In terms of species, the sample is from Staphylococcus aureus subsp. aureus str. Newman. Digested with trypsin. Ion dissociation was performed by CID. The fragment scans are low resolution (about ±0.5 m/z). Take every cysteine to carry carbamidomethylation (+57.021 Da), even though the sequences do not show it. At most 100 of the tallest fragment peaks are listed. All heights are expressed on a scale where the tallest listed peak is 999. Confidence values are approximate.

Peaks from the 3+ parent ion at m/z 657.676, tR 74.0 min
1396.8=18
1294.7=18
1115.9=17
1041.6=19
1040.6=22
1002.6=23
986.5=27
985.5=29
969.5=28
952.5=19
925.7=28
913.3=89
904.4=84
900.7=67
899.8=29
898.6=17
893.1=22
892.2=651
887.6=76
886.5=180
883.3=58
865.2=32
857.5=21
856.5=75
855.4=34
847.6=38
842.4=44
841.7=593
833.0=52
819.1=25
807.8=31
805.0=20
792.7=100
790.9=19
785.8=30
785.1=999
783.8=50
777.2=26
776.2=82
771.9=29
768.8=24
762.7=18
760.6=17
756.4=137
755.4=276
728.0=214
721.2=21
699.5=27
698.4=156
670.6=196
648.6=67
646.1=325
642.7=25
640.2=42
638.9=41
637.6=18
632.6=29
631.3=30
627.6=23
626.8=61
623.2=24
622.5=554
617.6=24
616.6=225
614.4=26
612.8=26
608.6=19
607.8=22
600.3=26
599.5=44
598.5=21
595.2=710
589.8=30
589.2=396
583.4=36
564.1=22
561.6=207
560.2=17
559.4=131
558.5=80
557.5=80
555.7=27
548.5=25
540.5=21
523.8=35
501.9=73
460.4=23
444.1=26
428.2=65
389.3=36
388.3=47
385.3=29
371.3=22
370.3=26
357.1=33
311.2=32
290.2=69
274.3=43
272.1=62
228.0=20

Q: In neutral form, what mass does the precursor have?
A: Multiplying (m/z − 1.00728) by 3 gives a neutral mass of 1970.006 Da.

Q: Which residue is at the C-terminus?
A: It is lysine (K).

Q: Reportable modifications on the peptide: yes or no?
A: No, none to report.

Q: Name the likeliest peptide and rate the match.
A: GMTLNDSHIFVRPDQIK
Reliability: 0.99
Lower-ranked matches: -

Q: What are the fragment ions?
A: b3-18 = 272.1, b3 = 290.2, y3 = 388.3, y8^2+ = 501.9, y14^3+ = 561.6, y15-18^3+ = 589.2, y15^3+ = 595.2, b6-18 = 614.4, y11^2+ = 670.6, y12^2+ = 728.0, y13-18^2+ or y13-17^2+ = 776.2, y13^2+ = 785.1, b14^2+ = 792.7, y14^2+ = 841.7, y15^2+ = 892.2, b16-17^2+ or b16-18^2+ = 904.4, b16^2+ = 913.3, b9 = 969.5, y8 = 1002.6

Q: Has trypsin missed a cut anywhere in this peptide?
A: No site was missed.